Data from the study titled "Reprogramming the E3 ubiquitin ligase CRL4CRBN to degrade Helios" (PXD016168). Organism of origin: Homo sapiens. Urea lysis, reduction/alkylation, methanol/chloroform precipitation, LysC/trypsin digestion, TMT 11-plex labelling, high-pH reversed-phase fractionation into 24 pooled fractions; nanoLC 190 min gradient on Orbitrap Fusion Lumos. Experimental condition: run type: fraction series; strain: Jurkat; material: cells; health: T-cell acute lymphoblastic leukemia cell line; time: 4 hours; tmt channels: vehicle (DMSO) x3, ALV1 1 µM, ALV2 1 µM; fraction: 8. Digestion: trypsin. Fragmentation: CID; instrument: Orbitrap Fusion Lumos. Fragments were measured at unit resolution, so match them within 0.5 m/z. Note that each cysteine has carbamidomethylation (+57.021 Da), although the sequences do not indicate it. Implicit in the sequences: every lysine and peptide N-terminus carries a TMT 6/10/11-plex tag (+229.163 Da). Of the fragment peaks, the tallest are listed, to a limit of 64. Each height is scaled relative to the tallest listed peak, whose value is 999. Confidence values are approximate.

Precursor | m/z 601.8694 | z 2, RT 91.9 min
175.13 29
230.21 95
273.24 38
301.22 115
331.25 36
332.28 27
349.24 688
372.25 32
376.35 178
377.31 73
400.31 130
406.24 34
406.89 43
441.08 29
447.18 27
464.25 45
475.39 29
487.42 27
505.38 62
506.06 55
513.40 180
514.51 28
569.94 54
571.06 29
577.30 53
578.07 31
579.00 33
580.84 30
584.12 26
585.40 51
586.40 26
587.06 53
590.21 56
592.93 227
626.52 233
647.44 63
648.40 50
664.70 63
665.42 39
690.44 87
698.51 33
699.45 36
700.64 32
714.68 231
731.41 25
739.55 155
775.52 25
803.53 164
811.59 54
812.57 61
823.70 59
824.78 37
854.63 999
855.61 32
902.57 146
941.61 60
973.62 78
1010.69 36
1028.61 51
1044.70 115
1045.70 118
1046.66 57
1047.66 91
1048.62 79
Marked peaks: 175.13 (y1); 349.24 (y3); 464.25 (y4); 577.30 (y5); 690.44 (y6); 803.53 (y7); 902.57 (y8); 301.22 (b1); 400.31 (b2); 513.40 (b3); 626.52 (b4); 739.55 (b5); 854.63 (b6); 941.61 (b7); 1028.61 (b8); 331.25 (y3-18); 447.18 (y4-17); 1010.69 (b8-18); 273.24 (a1); 372.25 (a2); 592.93 (prec-18^2+); 514.51 (b3 M+1); 855.61 (b6 M+1)
Proposed sequence: AVLLLDSSR
Probability correct: 0.99
Modified residues: only the fixed ones
Intensity explained: 60%
Bonds covered: 8 of 8
Protein: Jerky protein homolog (JRK, O75564)
Position in protein: 294-302
Species: Homo sapiens
Observed mass: 1201.724 Da
Order taken from the database: none